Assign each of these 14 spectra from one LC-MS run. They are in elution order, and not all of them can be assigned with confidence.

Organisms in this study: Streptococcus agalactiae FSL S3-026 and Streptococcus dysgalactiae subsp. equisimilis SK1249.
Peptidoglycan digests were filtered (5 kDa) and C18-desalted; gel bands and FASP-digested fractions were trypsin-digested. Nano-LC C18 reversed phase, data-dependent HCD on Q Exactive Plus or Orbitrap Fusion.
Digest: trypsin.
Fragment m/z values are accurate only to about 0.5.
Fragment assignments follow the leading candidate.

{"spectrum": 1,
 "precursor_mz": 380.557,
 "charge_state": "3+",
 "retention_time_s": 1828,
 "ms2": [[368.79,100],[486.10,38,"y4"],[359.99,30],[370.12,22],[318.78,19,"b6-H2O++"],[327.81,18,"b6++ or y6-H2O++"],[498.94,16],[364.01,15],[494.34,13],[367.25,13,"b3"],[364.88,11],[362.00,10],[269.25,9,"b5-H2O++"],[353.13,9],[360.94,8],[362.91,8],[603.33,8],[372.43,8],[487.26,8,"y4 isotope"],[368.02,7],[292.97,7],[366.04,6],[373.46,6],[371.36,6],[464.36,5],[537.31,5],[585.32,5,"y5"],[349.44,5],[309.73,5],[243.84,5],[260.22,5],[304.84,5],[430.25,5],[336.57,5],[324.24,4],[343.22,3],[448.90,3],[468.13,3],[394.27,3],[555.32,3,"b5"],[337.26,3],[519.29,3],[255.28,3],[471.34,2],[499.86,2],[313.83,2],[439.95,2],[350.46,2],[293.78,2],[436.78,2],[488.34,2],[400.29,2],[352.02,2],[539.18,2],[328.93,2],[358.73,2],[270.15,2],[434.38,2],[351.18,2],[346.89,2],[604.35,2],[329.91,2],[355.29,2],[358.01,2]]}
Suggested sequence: RLPTSVNQPK - confident, 99%
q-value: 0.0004

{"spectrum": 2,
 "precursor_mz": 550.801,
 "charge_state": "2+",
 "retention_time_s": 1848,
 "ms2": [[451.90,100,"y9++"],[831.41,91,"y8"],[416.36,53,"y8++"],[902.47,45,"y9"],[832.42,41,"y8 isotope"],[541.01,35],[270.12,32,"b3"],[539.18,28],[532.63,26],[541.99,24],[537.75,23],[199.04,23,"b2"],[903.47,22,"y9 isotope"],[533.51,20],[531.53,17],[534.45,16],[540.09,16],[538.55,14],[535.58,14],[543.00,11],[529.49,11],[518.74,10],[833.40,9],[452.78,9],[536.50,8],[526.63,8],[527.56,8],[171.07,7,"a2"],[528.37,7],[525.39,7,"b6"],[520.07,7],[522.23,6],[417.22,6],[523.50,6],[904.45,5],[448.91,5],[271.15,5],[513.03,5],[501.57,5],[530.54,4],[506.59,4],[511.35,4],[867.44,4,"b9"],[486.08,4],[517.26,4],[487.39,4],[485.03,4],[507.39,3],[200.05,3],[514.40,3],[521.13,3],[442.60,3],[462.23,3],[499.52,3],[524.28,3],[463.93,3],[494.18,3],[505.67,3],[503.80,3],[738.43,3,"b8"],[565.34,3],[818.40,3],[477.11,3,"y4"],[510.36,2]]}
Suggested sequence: VVAPGTVNESK - confident, 99%
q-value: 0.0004

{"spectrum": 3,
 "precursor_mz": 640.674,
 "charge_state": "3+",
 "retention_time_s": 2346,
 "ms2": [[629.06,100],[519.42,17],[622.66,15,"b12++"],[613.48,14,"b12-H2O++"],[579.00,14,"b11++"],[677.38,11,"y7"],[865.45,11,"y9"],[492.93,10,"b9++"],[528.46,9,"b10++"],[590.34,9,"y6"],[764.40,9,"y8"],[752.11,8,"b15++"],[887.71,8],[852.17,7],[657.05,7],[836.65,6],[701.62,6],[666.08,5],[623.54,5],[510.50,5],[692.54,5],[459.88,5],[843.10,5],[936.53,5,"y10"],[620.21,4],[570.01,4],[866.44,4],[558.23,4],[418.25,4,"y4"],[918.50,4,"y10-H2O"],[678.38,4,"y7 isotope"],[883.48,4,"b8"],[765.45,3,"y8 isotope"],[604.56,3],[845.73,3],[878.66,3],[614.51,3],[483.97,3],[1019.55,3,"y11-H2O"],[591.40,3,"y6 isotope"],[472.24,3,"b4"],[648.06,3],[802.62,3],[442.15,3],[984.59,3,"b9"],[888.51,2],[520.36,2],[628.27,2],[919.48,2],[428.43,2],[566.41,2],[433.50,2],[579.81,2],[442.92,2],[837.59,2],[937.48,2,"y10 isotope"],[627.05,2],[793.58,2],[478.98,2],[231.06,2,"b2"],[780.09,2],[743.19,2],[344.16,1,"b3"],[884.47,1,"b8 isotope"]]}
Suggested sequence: TEIKPSNLTATSSATTVAK - fairly confident, 90%
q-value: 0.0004

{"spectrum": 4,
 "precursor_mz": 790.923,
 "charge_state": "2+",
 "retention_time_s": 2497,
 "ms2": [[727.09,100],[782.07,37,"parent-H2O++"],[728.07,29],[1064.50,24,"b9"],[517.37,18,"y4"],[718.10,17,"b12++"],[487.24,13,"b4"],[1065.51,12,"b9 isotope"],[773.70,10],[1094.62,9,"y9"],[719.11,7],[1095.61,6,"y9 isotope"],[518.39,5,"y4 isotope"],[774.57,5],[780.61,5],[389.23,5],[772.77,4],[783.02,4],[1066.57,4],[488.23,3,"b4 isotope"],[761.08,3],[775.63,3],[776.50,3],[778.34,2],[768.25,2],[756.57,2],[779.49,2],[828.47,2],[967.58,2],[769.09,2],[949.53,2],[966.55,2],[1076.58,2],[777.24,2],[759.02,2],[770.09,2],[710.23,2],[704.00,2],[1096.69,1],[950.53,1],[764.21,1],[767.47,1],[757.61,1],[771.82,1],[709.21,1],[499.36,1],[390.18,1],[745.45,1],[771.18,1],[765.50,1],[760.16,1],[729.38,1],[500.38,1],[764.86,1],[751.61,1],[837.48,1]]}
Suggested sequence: SRQDSYVLDTLRK - fairly confident, 90%
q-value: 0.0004

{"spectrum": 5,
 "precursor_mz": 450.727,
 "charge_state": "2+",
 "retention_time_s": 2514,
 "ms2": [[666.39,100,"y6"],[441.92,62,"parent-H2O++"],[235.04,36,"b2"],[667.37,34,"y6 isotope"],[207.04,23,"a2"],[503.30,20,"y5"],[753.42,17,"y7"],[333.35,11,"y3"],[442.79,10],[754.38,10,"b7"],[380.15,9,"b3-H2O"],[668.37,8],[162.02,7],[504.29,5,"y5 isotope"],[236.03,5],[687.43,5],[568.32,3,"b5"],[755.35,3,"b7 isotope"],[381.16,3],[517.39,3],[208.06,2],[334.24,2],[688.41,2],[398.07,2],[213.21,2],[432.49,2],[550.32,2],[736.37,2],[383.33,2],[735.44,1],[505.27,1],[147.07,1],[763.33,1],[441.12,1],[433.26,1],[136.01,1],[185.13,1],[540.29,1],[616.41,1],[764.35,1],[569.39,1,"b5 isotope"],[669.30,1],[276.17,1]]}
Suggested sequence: FSYGLGEK - confident, 99%
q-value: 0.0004

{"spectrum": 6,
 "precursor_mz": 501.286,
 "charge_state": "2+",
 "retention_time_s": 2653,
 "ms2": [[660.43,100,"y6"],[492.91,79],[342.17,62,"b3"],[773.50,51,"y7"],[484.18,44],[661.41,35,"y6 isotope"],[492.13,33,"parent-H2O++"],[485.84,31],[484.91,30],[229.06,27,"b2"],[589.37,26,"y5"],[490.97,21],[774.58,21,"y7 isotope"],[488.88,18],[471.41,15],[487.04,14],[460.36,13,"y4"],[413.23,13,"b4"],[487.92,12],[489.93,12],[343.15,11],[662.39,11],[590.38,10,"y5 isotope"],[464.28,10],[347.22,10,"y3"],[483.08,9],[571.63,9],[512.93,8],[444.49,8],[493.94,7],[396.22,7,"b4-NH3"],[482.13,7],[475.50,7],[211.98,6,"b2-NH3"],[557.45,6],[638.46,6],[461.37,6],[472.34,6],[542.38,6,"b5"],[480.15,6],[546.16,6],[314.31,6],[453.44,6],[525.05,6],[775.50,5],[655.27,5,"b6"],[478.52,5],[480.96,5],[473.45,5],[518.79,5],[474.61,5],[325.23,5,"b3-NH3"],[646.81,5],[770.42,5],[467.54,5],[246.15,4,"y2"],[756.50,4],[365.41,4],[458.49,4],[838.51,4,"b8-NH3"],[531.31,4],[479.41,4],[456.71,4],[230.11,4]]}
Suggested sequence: NNLAELTVK - confident, 99%
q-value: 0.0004 | Taxon: Streptococcus agalactiae

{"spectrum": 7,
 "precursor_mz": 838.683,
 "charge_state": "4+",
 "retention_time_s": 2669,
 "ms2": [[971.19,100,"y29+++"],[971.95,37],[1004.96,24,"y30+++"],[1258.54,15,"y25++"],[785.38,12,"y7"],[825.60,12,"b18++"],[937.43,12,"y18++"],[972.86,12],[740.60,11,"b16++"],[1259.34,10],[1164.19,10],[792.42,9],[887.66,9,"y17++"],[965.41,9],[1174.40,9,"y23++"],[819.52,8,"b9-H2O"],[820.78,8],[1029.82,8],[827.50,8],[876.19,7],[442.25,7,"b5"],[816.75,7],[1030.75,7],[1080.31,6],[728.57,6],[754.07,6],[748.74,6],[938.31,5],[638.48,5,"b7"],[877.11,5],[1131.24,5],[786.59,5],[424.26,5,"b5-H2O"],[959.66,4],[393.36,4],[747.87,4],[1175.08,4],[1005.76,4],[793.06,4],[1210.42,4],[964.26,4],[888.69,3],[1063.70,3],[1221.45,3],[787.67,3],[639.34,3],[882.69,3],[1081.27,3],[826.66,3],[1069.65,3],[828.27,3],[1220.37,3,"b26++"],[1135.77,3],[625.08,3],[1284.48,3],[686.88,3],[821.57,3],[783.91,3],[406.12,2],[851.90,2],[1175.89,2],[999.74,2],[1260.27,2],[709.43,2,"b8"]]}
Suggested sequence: APTATPVAQPASTTNAVAAHPENAGLQPHVAAYK - confident, 99%
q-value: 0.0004

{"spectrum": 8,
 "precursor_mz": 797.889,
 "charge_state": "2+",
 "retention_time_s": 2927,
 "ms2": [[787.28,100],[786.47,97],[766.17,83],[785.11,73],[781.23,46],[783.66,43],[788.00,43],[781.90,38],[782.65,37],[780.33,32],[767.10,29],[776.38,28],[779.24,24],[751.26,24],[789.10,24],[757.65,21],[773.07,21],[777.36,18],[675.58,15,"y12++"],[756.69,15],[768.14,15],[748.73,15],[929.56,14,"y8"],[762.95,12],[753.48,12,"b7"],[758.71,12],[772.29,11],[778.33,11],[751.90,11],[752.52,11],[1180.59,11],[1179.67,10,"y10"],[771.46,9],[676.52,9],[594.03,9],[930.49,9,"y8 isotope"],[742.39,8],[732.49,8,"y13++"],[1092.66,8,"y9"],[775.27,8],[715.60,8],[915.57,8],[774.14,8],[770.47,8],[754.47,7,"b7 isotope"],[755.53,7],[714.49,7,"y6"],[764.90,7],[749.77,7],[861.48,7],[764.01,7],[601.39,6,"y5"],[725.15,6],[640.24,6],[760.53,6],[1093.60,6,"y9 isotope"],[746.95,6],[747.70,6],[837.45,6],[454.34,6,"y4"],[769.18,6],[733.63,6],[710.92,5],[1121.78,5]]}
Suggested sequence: MNGLSYSQLM[Oxidation]HGLK - fairly confident, 90%
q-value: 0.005

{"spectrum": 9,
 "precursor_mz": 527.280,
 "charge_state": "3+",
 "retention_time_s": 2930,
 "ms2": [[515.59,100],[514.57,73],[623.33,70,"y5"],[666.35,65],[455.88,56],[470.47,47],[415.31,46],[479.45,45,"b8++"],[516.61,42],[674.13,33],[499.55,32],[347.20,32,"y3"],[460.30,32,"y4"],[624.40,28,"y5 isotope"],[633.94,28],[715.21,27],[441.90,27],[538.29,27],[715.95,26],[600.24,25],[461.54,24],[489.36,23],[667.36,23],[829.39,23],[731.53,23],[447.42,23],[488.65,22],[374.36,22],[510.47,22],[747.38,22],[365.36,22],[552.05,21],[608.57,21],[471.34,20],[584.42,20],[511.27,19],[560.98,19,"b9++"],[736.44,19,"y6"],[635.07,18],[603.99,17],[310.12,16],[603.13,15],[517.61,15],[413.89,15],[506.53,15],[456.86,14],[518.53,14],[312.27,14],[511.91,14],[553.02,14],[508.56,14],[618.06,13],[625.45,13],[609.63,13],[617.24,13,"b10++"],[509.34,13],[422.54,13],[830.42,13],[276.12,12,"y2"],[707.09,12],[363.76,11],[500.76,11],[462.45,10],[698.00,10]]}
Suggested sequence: WDKNQATIYIATR - confident, 99%
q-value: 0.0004

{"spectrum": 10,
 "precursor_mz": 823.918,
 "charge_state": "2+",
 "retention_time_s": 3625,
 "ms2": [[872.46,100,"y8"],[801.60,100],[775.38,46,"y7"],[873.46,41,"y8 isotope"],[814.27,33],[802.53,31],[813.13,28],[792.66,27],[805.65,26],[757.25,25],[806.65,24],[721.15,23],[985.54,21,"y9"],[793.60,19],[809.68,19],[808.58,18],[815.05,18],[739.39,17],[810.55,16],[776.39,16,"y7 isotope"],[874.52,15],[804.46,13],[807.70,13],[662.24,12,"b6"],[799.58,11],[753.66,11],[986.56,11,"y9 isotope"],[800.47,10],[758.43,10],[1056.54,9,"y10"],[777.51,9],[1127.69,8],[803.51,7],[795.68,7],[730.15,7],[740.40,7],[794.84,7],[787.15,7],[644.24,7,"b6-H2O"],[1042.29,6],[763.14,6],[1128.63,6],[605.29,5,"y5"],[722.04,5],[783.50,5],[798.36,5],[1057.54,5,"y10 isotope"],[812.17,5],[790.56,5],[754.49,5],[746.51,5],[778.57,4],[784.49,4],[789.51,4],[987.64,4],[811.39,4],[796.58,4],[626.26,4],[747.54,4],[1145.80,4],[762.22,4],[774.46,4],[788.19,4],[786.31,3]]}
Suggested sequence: STWESALPGLTVEEK - fairly confident, 90%
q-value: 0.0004

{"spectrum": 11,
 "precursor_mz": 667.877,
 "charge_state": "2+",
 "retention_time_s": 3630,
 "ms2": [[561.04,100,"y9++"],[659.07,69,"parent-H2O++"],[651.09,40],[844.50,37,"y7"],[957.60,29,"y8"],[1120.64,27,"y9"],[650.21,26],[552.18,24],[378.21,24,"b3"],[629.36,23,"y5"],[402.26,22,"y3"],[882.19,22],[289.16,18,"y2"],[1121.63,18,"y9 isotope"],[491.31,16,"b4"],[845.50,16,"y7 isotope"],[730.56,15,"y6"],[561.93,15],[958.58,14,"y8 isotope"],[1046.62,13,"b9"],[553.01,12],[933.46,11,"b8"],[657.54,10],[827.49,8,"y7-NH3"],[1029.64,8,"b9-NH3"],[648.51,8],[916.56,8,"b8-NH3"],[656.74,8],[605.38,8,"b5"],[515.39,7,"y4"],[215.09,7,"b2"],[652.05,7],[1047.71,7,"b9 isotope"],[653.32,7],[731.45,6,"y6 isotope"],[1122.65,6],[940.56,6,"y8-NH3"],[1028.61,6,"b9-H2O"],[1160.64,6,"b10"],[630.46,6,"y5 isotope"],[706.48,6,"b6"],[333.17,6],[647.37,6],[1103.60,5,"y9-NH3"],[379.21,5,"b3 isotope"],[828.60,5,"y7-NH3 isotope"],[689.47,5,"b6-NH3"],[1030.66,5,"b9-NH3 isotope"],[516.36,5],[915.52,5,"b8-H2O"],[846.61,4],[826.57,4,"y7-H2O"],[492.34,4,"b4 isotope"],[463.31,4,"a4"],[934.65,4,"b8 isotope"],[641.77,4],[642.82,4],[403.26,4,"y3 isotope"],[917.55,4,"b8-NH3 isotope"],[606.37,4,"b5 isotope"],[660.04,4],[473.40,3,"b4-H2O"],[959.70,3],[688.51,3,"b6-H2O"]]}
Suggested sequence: TLYLNTNLLNR - confident, 99%
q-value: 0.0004

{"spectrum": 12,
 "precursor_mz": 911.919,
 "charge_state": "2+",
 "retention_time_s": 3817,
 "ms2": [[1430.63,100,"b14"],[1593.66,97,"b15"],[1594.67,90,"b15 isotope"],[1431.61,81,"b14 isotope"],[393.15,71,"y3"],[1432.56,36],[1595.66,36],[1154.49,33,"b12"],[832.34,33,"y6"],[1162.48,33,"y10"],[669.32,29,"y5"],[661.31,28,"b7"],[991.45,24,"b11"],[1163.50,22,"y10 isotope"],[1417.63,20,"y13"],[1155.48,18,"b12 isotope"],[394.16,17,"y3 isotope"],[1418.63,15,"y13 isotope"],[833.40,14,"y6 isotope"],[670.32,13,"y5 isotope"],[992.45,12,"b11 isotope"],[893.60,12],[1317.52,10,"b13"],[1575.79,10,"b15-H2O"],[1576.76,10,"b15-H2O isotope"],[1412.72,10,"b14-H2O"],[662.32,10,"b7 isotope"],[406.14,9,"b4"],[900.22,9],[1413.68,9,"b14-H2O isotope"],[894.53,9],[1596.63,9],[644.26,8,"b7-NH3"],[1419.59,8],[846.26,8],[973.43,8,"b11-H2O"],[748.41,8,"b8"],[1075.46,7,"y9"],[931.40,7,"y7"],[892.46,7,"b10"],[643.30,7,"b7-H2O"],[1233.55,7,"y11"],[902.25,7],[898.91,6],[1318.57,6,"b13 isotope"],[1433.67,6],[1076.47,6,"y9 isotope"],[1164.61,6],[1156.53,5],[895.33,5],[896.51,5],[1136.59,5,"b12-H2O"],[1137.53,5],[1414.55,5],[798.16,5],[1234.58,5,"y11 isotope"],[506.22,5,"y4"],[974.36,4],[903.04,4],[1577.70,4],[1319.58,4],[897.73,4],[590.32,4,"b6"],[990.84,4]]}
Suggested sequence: GSFNPSASGSVYYIYPN - confident, 99%
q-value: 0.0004

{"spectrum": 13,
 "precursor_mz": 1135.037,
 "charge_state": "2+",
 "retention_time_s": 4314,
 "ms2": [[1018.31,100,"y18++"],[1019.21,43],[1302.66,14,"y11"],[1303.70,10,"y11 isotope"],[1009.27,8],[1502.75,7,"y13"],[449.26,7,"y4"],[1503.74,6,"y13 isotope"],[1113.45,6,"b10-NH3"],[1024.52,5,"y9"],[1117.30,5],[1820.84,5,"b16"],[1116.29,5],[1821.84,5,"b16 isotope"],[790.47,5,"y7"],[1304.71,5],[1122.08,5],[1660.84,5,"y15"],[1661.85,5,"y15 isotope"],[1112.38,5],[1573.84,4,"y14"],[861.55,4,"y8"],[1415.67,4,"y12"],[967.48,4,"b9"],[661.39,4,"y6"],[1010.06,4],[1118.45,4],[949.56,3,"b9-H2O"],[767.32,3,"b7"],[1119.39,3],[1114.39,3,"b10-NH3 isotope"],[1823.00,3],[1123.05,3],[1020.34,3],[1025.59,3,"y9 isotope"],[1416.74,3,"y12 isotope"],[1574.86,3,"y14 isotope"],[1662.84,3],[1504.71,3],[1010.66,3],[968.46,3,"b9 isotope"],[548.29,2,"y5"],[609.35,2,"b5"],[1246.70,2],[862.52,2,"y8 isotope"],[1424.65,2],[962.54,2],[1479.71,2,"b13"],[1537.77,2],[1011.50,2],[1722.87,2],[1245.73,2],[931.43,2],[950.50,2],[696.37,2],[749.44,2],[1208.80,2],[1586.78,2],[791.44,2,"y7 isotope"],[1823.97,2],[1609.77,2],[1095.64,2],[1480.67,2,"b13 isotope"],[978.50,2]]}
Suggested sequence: AYPNYSASLYDYAELVSSQK - confident, 99%
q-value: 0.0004

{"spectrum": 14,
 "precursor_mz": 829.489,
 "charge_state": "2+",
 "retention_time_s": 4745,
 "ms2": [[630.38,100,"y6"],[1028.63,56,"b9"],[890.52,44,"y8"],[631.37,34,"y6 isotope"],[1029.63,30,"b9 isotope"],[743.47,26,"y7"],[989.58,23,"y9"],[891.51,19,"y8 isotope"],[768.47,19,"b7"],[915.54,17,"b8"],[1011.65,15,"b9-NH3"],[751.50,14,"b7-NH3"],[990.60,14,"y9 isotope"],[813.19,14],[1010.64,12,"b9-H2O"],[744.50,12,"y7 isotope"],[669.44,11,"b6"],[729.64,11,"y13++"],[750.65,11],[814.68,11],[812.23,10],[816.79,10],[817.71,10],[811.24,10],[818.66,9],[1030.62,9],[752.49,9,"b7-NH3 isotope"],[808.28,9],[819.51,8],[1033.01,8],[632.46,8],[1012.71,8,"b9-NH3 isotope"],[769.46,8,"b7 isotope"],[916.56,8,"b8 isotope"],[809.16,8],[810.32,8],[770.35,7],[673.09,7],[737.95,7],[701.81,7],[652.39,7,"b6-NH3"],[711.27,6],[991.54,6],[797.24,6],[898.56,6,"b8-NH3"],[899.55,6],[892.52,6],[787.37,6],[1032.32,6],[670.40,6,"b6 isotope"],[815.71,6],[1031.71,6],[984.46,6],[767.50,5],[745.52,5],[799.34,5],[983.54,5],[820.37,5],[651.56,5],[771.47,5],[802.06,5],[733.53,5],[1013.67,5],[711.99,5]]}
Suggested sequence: SLLQNLVFLPGDTIK - tentative, 45%; or SLLQNLVFIPGDTIK - tentative, 45%
I/L variants: identical fragment masses.